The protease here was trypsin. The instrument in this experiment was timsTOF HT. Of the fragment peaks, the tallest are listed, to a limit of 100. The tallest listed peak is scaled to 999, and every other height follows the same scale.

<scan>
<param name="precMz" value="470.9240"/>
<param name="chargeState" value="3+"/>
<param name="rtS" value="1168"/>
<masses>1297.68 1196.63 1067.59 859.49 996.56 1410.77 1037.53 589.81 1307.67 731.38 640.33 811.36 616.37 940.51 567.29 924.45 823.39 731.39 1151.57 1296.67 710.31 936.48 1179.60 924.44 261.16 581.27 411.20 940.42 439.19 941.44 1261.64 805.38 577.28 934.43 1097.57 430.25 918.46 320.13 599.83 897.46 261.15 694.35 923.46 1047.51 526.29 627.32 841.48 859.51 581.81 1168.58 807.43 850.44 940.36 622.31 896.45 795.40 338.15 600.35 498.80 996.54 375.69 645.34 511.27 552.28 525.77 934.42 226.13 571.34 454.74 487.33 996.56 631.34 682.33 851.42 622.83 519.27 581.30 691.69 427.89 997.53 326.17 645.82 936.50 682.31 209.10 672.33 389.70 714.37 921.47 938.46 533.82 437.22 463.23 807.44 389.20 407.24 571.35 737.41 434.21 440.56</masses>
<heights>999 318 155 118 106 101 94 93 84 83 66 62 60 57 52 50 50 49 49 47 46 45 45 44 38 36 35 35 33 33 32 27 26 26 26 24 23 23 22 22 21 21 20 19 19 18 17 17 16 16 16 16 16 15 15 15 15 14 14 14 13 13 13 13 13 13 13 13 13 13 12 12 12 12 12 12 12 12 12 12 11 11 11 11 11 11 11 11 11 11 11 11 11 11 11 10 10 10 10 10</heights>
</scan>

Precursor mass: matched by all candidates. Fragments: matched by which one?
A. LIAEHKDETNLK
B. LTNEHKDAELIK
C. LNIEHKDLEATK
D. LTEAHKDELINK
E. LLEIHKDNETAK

LTEAHKDELINK, labeled D.

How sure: secure
Explained peaks:
1297.68,y11
1196.63,y10
1067.59,y9
859.49,y7
1037.53,b9
589.81,y10-H2O++
640.33,y11-H2O++
616.37,y5
567.29,b10-NH3++
731.39,y6
1179.60,y10-NH3
924.44,b8
439.19,int. TEAH
430.25,y7++
261.15,y2
841.48,y7-H2O
896.45,a8
795.40,b7
338.15,int. EAH
996.54,y8
552.28,b5
487.33,y4
519.27,b9++
326.17,b3-H2O
714.37,y6-NH3
389.20,b7-H2O++